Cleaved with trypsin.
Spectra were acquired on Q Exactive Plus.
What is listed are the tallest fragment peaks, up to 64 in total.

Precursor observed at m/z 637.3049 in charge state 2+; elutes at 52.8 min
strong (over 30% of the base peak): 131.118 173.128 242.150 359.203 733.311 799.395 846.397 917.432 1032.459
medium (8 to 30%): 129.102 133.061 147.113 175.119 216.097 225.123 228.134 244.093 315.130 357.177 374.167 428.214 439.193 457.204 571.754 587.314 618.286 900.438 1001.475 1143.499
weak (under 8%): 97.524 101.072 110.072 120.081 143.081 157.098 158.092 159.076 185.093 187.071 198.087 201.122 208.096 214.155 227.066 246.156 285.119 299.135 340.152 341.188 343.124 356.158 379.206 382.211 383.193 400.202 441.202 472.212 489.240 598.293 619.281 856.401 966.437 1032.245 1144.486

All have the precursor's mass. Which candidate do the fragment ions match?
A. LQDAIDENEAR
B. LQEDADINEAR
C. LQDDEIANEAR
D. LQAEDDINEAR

Final answer: A, LQDAIDENEAR.

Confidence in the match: 0.99
Annotated peaks: y1 = 175.119, y2 = 246.156, y4 = 489.240, y5 = 618.286, y6 = 733.311, y7 = 846.397, y8 = 917.432, y9 = 1032.459, b2 = 242.150, b3 = 357.177, b4 = 428.214, y1-NH3 = 158.092, y4-NH3 = 472.212, y10-NH3 = 1143.499, y10-H2O 2+ = 571.754, b2-NH3 = 225.123, b3-NH3 = 340.152, a2 = 214.155, internal DA = 187.071, internal QD-CO = 216.097, internal QD = 244.093, internal QDA = 315.130, imm. Q = 101.072
Further peaks fit a co-eluting peptide: ASNTTPDLDPSR (2+), giving b2 = 159.076, y3 = 359.203, b4 = 374.167, y5 = 587.314, y7 = 799.395, y8 = 900.438